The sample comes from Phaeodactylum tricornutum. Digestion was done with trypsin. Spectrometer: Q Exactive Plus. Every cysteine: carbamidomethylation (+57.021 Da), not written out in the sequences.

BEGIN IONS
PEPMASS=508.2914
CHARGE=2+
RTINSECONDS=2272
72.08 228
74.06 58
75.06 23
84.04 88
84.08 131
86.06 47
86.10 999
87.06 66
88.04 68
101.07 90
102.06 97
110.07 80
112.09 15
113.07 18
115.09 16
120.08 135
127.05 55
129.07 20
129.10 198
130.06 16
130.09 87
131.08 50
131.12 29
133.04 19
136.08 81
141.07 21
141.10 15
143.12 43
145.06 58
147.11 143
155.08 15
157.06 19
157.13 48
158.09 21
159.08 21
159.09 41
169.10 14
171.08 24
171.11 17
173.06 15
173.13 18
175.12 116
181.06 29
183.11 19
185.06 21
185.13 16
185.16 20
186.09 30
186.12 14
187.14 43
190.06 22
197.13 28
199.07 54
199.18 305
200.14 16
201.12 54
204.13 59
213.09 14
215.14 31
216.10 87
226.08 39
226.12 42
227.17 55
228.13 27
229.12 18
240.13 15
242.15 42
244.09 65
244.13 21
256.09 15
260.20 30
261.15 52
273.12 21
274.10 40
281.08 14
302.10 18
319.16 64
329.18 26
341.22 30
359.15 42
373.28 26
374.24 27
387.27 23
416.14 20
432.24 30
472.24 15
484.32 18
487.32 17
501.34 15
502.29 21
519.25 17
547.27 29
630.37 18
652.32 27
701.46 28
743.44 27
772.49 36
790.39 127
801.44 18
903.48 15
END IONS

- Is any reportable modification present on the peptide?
  None.

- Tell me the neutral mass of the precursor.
  Neutral mass = 2 × (m/z − 1.00728) = 1014.568 Da.

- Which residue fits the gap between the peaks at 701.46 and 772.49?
  Taking the difference yields 71.03, in agreement with alanine (A), residue mass 71.04.

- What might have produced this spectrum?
  NEASLQLLK, 99%

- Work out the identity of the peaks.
  imm L/I at 86.10; y1-H2O at 129.10; y1 at 147.11; imm K-NH3 at 84.08; imm E at 102.06; imm Q at 101.07; imm E-H2O at 84.04; a2 at 216.10; y1-NH3 at 130.09; a1 at 87.06; b2 at 244.09; b2-H2O at 226.08; y7 at 772.49; y2 at 260.20; y6 at 701.46; SLQ internal at 329.18; y3 at 373.28; y4-NH3 at 484.32; y4 at 501.34

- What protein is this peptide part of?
  Uncharacterized protein (PHATRDRAFT_25521, B7FTD2), residues 37 to 45.